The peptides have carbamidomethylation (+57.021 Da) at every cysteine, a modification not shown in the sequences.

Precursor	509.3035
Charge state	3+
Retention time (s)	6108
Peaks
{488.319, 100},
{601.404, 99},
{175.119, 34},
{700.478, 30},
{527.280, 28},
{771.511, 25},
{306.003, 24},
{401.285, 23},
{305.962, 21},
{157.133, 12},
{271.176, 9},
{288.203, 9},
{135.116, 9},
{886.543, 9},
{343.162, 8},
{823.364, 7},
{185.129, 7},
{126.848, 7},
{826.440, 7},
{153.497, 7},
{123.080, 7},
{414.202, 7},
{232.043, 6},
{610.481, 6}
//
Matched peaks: y1 (175.119), y2 (288.203), y3 (401.285), y4 (488.319), y5 (601.404), y6 (700.478), y7 (771.511), y8 (886.543), b2 (185.129), b5 (527.280), b8 (826.440), y2-NH3 (271.176), a2 (157.133), internal-LDN (343.162)
Candidate: IALDNIDAVISLIR
ID confidence: secure, 99%
Other contenders: n/a
PTMs: none | Precursor mass error: +0.7 ppm | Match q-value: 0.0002 | From protein: DNA gyrase subunit A (gyrA, Q18C90) | Residues: 383-396 | Measured neutral mass: 1524.889 Da | Stretches of unproven order: I1-A2, L3-N5

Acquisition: Sampled organism(s): Clostridioides difficile 630. Conditions of this sample: strain: 630; material: spores; extract: total spore proteins, urea 8 M. Digest: trypsin. Note that the data were acquired on Q Exactive HF with HCD fragmentation.